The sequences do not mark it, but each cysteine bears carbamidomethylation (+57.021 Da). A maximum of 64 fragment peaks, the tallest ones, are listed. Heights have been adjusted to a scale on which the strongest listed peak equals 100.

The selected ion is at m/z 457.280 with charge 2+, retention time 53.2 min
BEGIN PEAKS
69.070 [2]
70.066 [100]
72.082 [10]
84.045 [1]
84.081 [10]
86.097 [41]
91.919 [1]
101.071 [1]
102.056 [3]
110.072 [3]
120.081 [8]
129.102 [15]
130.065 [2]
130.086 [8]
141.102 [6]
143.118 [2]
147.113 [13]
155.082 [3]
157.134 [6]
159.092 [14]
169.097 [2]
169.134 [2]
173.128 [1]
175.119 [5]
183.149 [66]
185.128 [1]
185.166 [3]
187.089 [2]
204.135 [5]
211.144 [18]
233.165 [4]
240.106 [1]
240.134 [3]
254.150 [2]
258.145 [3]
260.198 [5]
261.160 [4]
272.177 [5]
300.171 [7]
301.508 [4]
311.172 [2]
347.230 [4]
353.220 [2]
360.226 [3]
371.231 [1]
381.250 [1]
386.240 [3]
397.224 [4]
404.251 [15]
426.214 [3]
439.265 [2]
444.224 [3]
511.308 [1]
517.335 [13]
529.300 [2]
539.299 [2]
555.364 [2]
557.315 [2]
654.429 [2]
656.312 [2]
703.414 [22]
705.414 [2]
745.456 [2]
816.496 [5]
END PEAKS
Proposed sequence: PLWLGSIK
How sure: 50%
Alternative assignments: PLWLGSLK (50%)
Measured neutral mass: 912.545 Da
Peak labels, assuming the first: y1 at 147.113, y2 at 260.198, y3 at 347.230, y4 at 404.251, y5 at 517.335, y6 at 703.414, y7 at 816.496, b2 at 211.144, b3 at 397.224, y1-H2O at 129.102, y1-NH3 at 130.086, y4-H2O at 386.240, a2 at 183.149, internal LGS-H2O at 240.134, internal LGS at 258.145, internal LW-CO at 272.177, internal LW at 300.171, internal LGSI at 371.231, internal WLGS at 444.224, immonium P at 70.066, immonium K-NH3 at 84.081, immonium L/I at 86.097, immonium W at 159.092

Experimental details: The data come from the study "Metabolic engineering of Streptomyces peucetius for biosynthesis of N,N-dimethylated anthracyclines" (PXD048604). The sample under study is from Streptomyces peucetius subsp. caesius. Protease for the digest: trypsin. Spectra from Q Exactive HF, fragmentation method HCD.